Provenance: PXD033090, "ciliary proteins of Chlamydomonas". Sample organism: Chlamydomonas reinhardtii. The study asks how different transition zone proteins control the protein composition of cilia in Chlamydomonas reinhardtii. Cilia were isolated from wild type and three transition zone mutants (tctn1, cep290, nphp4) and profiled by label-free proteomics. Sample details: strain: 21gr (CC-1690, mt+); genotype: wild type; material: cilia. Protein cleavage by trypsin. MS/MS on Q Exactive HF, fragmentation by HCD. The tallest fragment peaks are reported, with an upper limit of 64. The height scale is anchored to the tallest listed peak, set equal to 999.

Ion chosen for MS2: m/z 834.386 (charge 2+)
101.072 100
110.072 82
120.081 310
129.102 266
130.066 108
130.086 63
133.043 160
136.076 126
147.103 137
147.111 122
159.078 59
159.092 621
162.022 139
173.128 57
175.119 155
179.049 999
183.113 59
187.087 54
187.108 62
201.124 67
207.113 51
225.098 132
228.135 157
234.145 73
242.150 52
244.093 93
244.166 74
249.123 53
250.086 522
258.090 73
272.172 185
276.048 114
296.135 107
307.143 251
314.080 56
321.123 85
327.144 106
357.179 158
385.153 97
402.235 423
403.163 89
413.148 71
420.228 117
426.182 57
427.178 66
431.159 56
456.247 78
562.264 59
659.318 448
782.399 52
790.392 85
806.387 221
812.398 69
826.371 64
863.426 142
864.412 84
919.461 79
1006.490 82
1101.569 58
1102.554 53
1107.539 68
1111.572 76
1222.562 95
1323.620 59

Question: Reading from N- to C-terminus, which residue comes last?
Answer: Lysine (K)

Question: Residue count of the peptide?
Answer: The peptide is 15 residues long.

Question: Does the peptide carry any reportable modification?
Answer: Yes, namely carbamidomethylation on C11.

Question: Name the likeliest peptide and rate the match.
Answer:
1. ASWTDTSLFPC[Carbamidomethyl]PASK (confidence 0.90)

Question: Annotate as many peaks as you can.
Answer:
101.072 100 ?
110.072 82 ?
120.081 310 immonium F
129.102 266 y1-H2O
130.066 108 ?
130.086 63 y1-NH3
133.043 160 immonium C(cam)
136.076 126 ?
147.103 137 ?
147.111 122 y1
159.078 59 b2
159.092 621 immonium W
162.022 139 ?
173.128 57 ?
175.119 155 ?
179.049 999 ?
183.113 59 ?
187.087 54 ?
187.108 62 ?
201.124 67 ?
207.113 51 ?
225.098 132 ?
228.135 157 ?
234.145 73 y2
242.150 52 ?
244.093 93 ?
244.166 74 ?
249.123 53 ?
250.086 522 ?
258.090 73 ?
272.172 185 ?
276.048 114 ?
296.135 107 ?
307.143 251 ?
314.080 56 ?
321.123 85 ?
327.144 106 b3-H2O
357.179 158 ?
385.153 97 WTD-H2O internal
402.235 423 y4
403.163 89 WTD internal
413.148 71 ?
420.228 117 ?
426.182 57 PC[Carbamidomethyl]PA internal
427.178 66 ?
431.159 56 ?
456.247 78 ?
562.264 59 y5
659.318 448 y6
782.399 52 ?
790.392 85 ?
806.387 221 y7
812.398 69 ?
826.371 64 ?
863.426 142 ?
864.412 84 ?
919.461 79 y8
1006.490 82 y9
1101.569 58 ?
1102.554 53 ?
1107.539 68 y10
1111.572 76 ?
1222.562 95 y11
1323.620 59 y12

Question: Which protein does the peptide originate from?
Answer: Pherophorin domain-containing protein (CHLRE_07g330750v5, A0A2K3DJV6), residues 325 to 339.

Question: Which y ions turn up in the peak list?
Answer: y1, y2, y4, y5, y6, y7, y8, y9, y10, y11 and y12.

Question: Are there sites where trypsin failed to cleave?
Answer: Zero missed sites.

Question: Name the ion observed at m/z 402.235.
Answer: At m/z 402.235 the ion is y4, which denotes the last 4 residues (PASK), charge 1+.